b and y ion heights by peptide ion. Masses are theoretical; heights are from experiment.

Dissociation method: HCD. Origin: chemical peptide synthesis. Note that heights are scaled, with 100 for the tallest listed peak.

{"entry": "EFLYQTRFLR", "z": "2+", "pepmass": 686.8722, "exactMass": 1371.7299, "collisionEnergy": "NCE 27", "ions": [[175.119,71.00,"y1+"],[277.118,38.99,"b2+"],[288.203,5.00,"y2+"],[390.202,18.99,"b3+"],[410.743,2.00,"y6++"],[435.271,14.00,"y3+"],[492.275,9.00,"y7++"],[543.274,2.00,"b8++"],[548.817,11.00,"y8++"],[553.266,4.00,"b4+"],[591.373,2.00,"y4+"],[622.351,100.00,"y9++"],[681.324,2.00,"b5+"],[692.420,8.00,"y5+"],[820.479,3.00,"y6+"],[938.473,6.00,"b7+"],[983.542,4.00,"y7+"],[1085.542,4.00,"b8+"],[1096.626,3.00,"y8+"],[1198.625,34.01,"b9+"]]}

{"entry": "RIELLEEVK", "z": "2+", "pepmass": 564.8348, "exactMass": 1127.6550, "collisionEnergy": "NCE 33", "ions": [[147.113,37.01,"y1+"],[246.181,32.01,"y2+"],[313.205,2.00,"b5++"],[375.224,5.00,"y3+"],[377.727,2.00,"b6++"],[399.235,6.00,"b3+"],[442.248,1.00,"b7++"],[504.266,3.00,"y4+"],[512.319,13.00,"b4+"],[617.350,1.00,"y5+"],[625.403,23.00,"b5+"],[730.435,2.00,"y6+"],[754.446,43.99,"b6+"],[883.488,100.00,"b7+"],[972.561,1.00,"y8+"],[982.557,20.00,"b8+"]]}

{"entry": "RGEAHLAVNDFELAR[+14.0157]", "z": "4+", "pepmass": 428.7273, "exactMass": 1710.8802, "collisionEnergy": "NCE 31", "ions": [[187.132,2.00,"y3++"],[189.135,27.00,"y1+"],[260.172,31.01,"y2+"],[276.138,37.99,"b5++"],[325.187,1.00,"y5++"],[332.680,58.01,"b6++"],[343.172,4.00,"b3+"],[368.198,100.00,"b7++"],[373.256,64.99,"y3+"],[414.210,7.00,"b4+"],[417.733,31.01,"b8++"],[457.246,35.01,"y12+++"],[474.754,26.00,"b9++"],[502.298,64.99,"y4+"],[532.268,85.01,"b10++"],[551.268,40.99,"b5+"],[649.367,4.00,"y5+"],[664.353,14.00,"b6+"],[685.365,18.99,"y12++"],[735.390,11.00,"b7+"],[834.458,3.00,"b8+"],[1063.528,3.00,"b10+"]]}

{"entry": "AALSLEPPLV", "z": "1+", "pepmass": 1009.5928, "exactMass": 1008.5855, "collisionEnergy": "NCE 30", "ions": [[231.170,1.00,"y2+"],[328.223,12.00,"y3+"],[343.198,2.00,"b4+"],[425.276,100.00,"y4+"],[456.282,2.00,"b5+"],[585.324,1.00,"b6+"]]}

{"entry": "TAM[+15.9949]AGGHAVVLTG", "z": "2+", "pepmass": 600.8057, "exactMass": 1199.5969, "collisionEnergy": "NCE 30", "ions": [[173.092,16.00,"b2+"],[177.087,100.00,"y2+"],[290.171,17.00,"y3+"],[320.127,12.00,"b3+"],[321.637,2.00,"b7++"],[357.155,17.00,"b8++"],[389.239,2.00,"y4+"],[391.165,4.00,"b4+"],[406.690,40.99,"b9++"],[456.224,33.01,"b10++"],[512.766,5.00,"b11++"],[563.290,8.00,"b12++"],[642.266,8.00,"b7+"],[713.304,23.00,"b8+"],[812.372,56.01,"b9+"],[881.484,6.00,"y10+"],[911.440,91.02,"b10+"],[1024.524,41.99,"b11+"],[1028.519,6.00,"y11+"]]}

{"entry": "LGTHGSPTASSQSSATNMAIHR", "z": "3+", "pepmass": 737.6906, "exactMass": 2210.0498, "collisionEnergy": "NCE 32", "ions": [[175.119,54.00,"y1+"],[312.178,45.00,"y2+"],[409.219,10.00,"b4+"],[411.709,20.00,"b9++"],[421.719,12.00,"y7++"],[425.262,25.00,"y3+"],[455.225,15.00,"b10++"],[457.237,11.00,"y8++"],[466.241,9.00,"b5+"],[496.299,50.98,"y4+"],[498.741,12.00,"b11++"],[500.753,13.00,"y9++"],[544.269,15.00,"y10++"],[553.273,39.99,"b6+"],[562.770,17.00,"b12++"],[606.286,11.00,"b13++"],[608.299,9.00,"y11++"],[627.340,33.01,"y5+"],[741.382,54.98,"y6+"],[822.410,46.00,"b9+"],[829.899,15.00,"y16++"],[842.430,83.01,"y7+"],[901.926,8.00,"y18++"],[909.442,37.99,"b10+"],[913.467,72.02,"y8+"],[996.474,18.01,"b11+"],[1000.499,77.98,"y9+"],[1087.531,100.00,"y10+"],[1124.533,18.01,"b12+"],[1215.590,17.00,"y11+"],[1389.654,11.00,"y13+"]]}

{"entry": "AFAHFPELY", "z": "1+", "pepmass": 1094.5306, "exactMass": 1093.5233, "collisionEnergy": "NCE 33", "ions": [[182.081,3.00,"y1+"],[219.113,5.00,"b2+"],[290.150,3.00,"b3+"],[295.165,4.00,"y2+"],[427.209,100.00,"b4+"],[521.261,15.00,"y4+"],[574.277,56.01,"b5+"],[668.329,9.00,"y5+"],[671.330,2.00,"b6+"],[800.373,5.00,"b7+"],[805.388,4.00,"y6+"],[913.457,4.00,"b8+"]]}

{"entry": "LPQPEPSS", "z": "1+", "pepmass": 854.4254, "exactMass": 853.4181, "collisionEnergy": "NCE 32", "ions": [[193.082,4.00,"y2+"],[211.144,8.00,"b2+"],[290.135,100.00,"y3+"],[339.203,20.00,"b3+"],[419.177,4.00,"y4+"],[436.255,5.00,"b4+"],[516.230,54.00,"y5+"],[565.298,32.01,"b5+"],[644.289,6.00,"y6+"],[741.341,13.00,"y7+"],[749.383,3.00,"b7+"]]}

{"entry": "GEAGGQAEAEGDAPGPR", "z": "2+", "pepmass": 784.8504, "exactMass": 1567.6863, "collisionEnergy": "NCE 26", "ions": [[187.071,15.00,"b2+"],[258.108,12.00,"b3+"],[272.172,3.00,"y2+"],[315.130,8.00,"b4+"],[329.193,5.00,"y3+"],[372.151,8.00,"b5+"],[426.246,50.00,"y4+"],[497.283,46.00,"y5+"],[500.210,18.01,"b6+"],[571.247,18.99,"b7+"],[599.278,7.00,"y12++"],[612.310,7.00,"y6+"],[627.789,6.00,"y13++"],[656.300,11.00,"y14++"],[669.331,60.01,"y7+"],[691.818,30.00,"y15++"],[700.290,17.00,"b8+"],[756.340,2.00,"y16++"],[771.327,10.00,"b9+"],[798.374,54.00,"y8+"],[869.411,89.01,"y9+"],[900.369,9.00,"b10+"],[957.391,3.00,"b11+"],[998.454,87.99,"y10+"],[1069.491,100.00,"y11+"],[1072.418,6.00,"b12+"],[1143.455,7.00,"b13+"],[1197.549,12.00,"y12+"],[1254.571,14.00,"y13+"],[1311.592,13.00,"y14+"],[1382.630,4.00,"y15+"]]}

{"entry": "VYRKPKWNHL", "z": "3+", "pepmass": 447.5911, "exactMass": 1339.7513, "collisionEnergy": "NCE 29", "ions": [[132.102,23.00,"y1+"],[269.161,18.01,"y2+"],[383.204,13.00,"y3+"],[386.745,24.00,"b6++"],[397.719,8.00,"y6++"],[536.806,14.00,"b8++"],[539.817,12.00,"y8++"],[547.335,17.00,"b4+"],[569.283,14.00,"y4+"],[605.336,100.00,"b9++"],[621.349,36.01,"y9++"],[697.378,7.00,"y5+"]]}

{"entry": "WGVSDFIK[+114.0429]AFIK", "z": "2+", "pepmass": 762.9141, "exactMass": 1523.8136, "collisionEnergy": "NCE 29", "ions": [[147.113,22.00,"y1+"],[244.108,97.02,"b2+"],[260.197,16.00,"y2+"],[343.176,22.00,"b3+"],[407.265,16.00,"y3+"],[430.208,5.00,"b4+"],[478.302,29.00,"y4+"],[490.800,3.00,"y7++"],[545.235,10.00,"b5+"],[591.830,12.00,"y9++"],[641.364,12.00,"y10++"],[669.874,10.00,"y11++"],[692.304,4.00,"b6+"],[720.440,48.00,"y5+"],[805.388,6.00,"b7+"],[833.524,30.00,"y6+"],[980.593,33.01,"y7+"],[1047.526,7.00,"b8+"],[1095.620,38.99,"y8+"],[1118.563,5.00,"b9+"],[1182.652,100.00,"y9+"],[1265.631,5.00,"b10+"],[1281.720,14.00,"y10+"],[1338.742,28.00,"y11+"],[1378.715,5.00,"b11+"]]}

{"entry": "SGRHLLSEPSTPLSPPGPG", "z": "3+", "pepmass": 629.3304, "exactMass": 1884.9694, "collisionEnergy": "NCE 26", "ions": [[145.061,1.00,"b2+"],[173.092,58.01,"y2+"],[230.114,9.00,"y3+"],[327.166,25.00,"y4+"],[332.698,2.00,"b6++"],[376.214,2.00,"b7++"],[424.219,100.00,"y5+"],[438.221,2.00,"b4+"],[440.735,7.00,"b8++"],[489.262,5.00,"b9++"],[511.251,6.00,"y6+"],[532.778,2.00,"b10++"],[551.305,5.00,"b5+"],[583.302,15.00,"b11++"],[624.335,2.00,"y7+"],[631.828,4.00,"b12++"],[664.389,8.00,"b6+"],[688.370,12.00,"b13++"],[721.388,3.00,"y8+"],[731.886,28.00,"b14++"],[751.421,3.00,"b7+"],[780.412,5.00,"b15++"],[828.939,4.00,"b16++"],[857.450,11.00,"b17++"],[880.464,18.01,"b8+"],[1064.548,2.00,"b10+"],[1165.596,13.00,"b11+"],[1375.733,1.00,"b13+"],[1462.765,5.00,"b14+"]]}

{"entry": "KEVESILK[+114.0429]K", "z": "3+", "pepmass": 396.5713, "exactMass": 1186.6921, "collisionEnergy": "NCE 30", "ions": [[147.113,15.00,"y1+"],[243.632,2.00,"b4++"],[251.671,5.00,"y3++"],[258.145,10.00,"b2+"],[287.148,3.00,"b5++"],[308.213,1.00,"y4++"],[357.213,25.00,"b3+"],[389.251,74.02,"y2+"],[486.256,24.00,"b4+"],[502.335,100.00,"y3+"],[573.288,71.00,"b5+"],[615.419,8.00,"y4+"],[686.372,17.00,"b6+"],[702.451,6.00,"y5+"],[799.456,4.00,"b7+"],[831.493,1.00,"y6+"]]}

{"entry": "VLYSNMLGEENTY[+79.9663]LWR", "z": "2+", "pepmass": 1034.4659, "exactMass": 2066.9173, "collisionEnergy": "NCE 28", "ions": [[175.119,11.00,"y1+"],[213.160,14.00,"b2+"],[361.198,8.00,"y2+"],[474.282,7.00,"y3+"],[708.339,9.00,"b6+"],[717.312,7.00,"y4+"],[818.360,8.00,"y5+"],[821.423,3.00,"b7+"],[932.403,14.00,"y6+"],[1061.445,16.00,"y7+"],[1190.488,7.00,"y8+"],[1247.509,100.00,"y9+"],[1360.593,50.00,"y10+"],[1491.634,13.00,"y11+"],[1605.677,9.00,"y12+"],[1692.709,8.00,"y13+"],[1855.772,3.00,"y14+"]]}